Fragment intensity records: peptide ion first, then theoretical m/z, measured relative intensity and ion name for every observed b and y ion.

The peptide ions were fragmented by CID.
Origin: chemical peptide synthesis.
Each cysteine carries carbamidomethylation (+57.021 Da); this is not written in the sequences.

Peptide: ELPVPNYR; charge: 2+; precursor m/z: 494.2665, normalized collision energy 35
175.12 1 y1
243.13 14 b2
275.14 1 y4(2+)
338.18 1 y2
340.19 1 b3
373.20 100 y6(2+)
429.75 1 y7(2+)
439.26 5 b4
452.23 1 y3
536.31 1 b5
549.28 96 y4
648.35 2 y5
650.35 1 b6
745.40 46 y6
813.41 1 b7
858.48 1 y7

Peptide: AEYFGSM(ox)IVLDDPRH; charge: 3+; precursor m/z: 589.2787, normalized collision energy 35
201.09 5 b2
205.12 1 y3(2+)
262.63 1 y4(2+)
312.18 1 y2
320.15 1 y5(2+)
364.15 5 b3
376.69 1 y6(2+)
409.23 4 y3
426.22 1 y7(2+)
511.22 3 b4
524.26 2 y4
556.28 1 y9(2+)
568.24 2 b5
599.80 1 y10(2+)
628.31 18 y11(2+)
639.28 2 y5
655.27 1 b6
701.84 38 y12(2+)
752.37 3 y6
783.37 100 y13(2+)
802.31 1 b7
805.88 1 b14(2+)
847.90 1 y14(2+)
851.44 1 y7
915.39 1 b8
964.52 1 y8
1014.46 1 b9
1127.54 1 b10
1242.57 1 b11
1255.61 1 y11
1357.60 1 b12

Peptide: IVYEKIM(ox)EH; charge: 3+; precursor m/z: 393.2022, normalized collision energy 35
143.06 1 y2(2+)
156.08 11 y1
213.16 15 b2
273.12 1 y4(2+)
285.12 1 y2
317.18 1 b5(2+)
337.17 2 y5(2+)
373.73 3 b6(2+)
376.22 4 b3
401.69 1 y6(2+)
432.15 2 y3
483.22 100 y7(2+)
505.27 1 b4
511.76 6 b8(2+)
532.76 18 y8(2+)
545.24 1 y4
633.36 1 b5
673.33 1 y5
746.44 1 b6
802.38 1 y6

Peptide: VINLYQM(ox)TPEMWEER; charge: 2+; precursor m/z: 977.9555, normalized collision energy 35
304.16 16 y2
327.20 14 b3
433.20 37 y3
440.29 18 b4
539.24 1 y8(2+)
603.35 24 b5
612.75 1 y9(2+)
619.28 71 y4
676.78 2 y10(2+)
731.41 24 b6
750.32 68 y5
758.32 13 y11(2+)
814.86 14 y12(2+)
871.88 100 y13(2+)
878.44 40 b7
879.37 23 y6
928.42 8 y14(2+)
976.42 1 y7
1077.47 88 y8
1205.59 13 b10
1224.50 63 y9
1336.63 46 b11
1352.56 89 y10
1515.62 44 y11
1522.71 25 b12
1628.71 7 y12
1651.75 10 b13
1742.75 2 y13
1780.79 9 b14
1855.84 1 y14